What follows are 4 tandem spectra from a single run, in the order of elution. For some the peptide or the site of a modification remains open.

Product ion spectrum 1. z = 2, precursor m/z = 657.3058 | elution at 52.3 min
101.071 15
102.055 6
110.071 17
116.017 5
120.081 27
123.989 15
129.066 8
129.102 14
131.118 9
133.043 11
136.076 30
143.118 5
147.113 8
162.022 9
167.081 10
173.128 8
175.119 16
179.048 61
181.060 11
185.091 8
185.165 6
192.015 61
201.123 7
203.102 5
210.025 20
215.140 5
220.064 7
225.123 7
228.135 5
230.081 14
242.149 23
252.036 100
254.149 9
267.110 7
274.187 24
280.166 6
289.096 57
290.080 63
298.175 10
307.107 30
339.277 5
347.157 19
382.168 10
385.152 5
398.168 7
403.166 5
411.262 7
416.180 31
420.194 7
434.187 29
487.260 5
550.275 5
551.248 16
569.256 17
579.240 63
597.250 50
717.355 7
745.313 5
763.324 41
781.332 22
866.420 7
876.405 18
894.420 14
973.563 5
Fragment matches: nothing assigned
Top candidate: no confident match

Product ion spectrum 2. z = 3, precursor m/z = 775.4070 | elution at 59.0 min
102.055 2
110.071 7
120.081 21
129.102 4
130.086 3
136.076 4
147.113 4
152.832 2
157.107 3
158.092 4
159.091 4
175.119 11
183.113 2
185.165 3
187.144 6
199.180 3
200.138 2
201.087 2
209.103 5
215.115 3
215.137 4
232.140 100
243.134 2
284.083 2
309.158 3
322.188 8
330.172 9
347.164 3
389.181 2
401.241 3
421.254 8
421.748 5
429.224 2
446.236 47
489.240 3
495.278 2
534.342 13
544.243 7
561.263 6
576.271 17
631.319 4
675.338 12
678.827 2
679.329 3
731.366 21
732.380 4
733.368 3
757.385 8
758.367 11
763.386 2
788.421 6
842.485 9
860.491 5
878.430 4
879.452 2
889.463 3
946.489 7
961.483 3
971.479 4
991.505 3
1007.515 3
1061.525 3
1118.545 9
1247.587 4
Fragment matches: nothing assigned
Top candidate: no peptide assigned

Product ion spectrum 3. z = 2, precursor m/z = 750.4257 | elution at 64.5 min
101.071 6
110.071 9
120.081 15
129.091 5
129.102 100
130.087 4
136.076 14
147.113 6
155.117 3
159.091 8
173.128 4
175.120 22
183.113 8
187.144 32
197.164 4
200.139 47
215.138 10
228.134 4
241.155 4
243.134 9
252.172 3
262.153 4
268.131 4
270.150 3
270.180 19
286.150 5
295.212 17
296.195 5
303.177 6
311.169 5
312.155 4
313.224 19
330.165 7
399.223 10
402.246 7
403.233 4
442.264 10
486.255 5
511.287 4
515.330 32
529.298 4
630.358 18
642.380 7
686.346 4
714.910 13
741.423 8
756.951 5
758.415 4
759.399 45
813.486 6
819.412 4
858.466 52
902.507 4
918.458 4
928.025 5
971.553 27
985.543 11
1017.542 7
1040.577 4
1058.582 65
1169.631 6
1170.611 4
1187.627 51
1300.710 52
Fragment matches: nothing assigned
Top candidate: unknown

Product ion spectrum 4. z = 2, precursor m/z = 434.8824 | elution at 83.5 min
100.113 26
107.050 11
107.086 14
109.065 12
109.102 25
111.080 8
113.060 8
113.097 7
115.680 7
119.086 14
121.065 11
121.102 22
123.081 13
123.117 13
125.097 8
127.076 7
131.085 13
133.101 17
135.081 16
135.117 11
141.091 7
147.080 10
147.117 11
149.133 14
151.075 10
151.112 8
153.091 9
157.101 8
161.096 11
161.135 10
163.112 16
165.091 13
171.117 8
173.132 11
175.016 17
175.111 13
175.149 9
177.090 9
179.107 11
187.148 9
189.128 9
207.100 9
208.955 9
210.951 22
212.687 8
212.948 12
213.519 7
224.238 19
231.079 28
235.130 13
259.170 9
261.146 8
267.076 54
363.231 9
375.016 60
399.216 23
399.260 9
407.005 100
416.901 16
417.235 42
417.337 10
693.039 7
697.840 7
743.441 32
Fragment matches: nothing assigned
Top candidate: no confident match

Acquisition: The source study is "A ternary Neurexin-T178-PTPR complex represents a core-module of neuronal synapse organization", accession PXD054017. Species in the dataset: Mus musculus and Rattus norvegicus. The digest was prepared with trypsin.